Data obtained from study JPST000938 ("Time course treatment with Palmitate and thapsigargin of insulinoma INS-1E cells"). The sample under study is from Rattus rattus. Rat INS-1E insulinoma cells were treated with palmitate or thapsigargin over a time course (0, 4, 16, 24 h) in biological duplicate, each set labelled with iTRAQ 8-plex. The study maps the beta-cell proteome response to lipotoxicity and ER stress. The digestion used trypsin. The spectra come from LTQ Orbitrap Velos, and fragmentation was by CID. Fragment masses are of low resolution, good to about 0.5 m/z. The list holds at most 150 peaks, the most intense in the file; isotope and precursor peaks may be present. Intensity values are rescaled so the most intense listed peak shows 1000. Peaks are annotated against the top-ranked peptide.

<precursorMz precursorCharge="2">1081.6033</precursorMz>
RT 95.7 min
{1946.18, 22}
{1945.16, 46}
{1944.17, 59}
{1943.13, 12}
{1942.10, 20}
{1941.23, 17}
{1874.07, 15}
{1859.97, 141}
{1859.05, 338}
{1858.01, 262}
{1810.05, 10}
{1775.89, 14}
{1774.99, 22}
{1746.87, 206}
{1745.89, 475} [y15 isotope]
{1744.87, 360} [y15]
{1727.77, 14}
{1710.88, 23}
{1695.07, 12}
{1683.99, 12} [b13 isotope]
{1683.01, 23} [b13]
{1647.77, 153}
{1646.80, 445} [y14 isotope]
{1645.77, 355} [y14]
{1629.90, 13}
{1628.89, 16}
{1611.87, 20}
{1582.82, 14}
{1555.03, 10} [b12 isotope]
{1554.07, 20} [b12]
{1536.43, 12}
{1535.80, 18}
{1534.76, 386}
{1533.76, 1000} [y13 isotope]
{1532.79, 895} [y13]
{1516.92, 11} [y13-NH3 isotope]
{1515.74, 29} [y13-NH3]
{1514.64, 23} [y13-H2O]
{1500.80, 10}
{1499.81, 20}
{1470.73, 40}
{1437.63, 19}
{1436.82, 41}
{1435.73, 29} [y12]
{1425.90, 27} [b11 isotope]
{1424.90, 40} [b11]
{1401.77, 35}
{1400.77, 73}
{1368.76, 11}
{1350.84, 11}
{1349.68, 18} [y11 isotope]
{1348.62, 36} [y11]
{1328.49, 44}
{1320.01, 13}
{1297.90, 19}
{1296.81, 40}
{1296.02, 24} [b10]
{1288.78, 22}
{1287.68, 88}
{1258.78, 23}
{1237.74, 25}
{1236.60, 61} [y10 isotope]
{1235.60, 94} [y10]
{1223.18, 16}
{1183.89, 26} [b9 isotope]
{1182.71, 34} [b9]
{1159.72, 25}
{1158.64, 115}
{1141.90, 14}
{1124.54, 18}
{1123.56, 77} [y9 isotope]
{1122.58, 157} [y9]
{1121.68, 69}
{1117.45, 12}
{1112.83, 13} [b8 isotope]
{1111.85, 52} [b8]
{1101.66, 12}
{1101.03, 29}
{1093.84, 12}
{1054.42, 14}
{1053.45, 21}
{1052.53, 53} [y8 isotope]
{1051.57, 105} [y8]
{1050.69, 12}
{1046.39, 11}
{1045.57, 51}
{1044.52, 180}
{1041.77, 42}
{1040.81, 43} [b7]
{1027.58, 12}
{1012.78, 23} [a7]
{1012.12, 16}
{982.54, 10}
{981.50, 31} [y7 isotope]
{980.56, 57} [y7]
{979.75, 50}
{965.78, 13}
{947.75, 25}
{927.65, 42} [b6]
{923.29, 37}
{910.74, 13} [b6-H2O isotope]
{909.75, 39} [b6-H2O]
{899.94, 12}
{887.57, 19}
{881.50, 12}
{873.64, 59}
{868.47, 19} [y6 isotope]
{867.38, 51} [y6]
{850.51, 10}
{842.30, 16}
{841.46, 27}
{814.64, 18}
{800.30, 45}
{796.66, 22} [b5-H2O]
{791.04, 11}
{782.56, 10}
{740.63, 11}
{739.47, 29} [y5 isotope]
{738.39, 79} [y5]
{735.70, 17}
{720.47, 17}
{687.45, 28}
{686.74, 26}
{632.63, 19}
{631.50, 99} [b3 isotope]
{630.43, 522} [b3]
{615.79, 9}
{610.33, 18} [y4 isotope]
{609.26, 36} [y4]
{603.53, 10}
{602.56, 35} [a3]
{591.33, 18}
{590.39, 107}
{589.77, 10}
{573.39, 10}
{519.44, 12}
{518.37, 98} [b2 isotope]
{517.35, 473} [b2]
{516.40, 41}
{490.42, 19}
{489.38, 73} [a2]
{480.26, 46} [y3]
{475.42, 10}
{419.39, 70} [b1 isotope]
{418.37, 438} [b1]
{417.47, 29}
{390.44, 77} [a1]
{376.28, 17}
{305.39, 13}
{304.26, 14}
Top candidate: (itraq8)-LVLPSLLAALEEESW(diox)R, high
Modified residues: an iTRAQ 8-plex tag on the N-terminus and dioxidation on W15
Cleavages seen: 13 of 15
Residues whose order the peaks leave open: S14-R16